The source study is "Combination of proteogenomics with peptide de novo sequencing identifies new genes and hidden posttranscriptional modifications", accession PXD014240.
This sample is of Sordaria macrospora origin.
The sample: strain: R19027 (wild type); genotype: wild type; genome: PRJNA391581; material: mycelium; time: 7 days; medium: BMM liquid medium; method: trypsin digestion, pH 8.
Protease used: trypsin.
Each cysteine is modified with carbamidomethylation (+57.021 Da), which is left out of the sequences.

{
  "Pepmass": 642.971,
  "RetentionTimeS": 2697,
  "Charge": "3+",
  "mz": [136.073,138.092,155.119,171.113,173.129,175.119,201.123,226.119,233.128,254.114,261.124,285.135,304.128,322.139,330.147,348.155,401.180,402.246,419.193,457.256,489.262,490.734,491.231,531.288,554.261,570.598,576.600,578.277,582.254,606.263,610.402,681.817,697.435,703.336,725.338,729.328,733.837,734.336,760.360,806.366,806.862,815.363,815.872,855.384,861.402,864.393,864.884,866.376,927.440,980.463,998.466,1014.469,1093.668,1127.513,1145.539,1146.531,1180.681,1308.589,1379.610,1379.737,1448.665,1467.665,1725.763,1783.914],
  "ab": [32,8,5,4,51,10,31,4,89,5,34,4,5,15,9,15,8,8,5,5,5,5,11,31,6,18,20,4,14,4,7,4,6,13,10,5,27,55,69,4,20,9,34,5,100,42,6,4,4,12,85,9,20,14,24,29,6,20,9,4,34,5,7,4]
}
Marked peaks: {"immonium Y": 136.073, "a2": 173.129, "y1": 175.119, "b2": 201.123, "internal-PY-CO": 233.128, "internal-PY": 261.124, "internal-FH": 285.135, "internal-YSA-H2O": 304.128, "internal-YSA": 322.139, "internal-PYS-H2O": 330.147, "internal-PYS": 348.155, "y3": 402.246, "internal-PYSA": 419.193, "y9-H2O(2+)": 490.734, "y4": 531.288, "internal-PYSAY": 582.254, "y6": 703.336, "internal-PYSAYF": 729.328, "y13(2+)": 733.837, "y7": 760.360, "y14-H2O(2+)": 806.366, "y14-NH3(2+)": 806.862, "y14(2+)": 815.363, "y15-NH3(2+)": 855.384, "y8": 861.402, "y9-H2O": 980.463, "y9": 998.466, "y10-H2O": 1127.513, "y10": 1145.539, "y11": 1308.589, "y13-H2O": 1448.665}
Proposed sequence: VTPYSAYFHTGGDELNR
Confidence in the match: 0.99
Other contenders: none close
Mods: none
Molecular formula: C86H123N23O28
Calculated monoisotopic mass: 1925.8908 Da
Explained intensity: 68%
Bond coverage: 12 of 16
Measured neutral mass: 1925.891 Da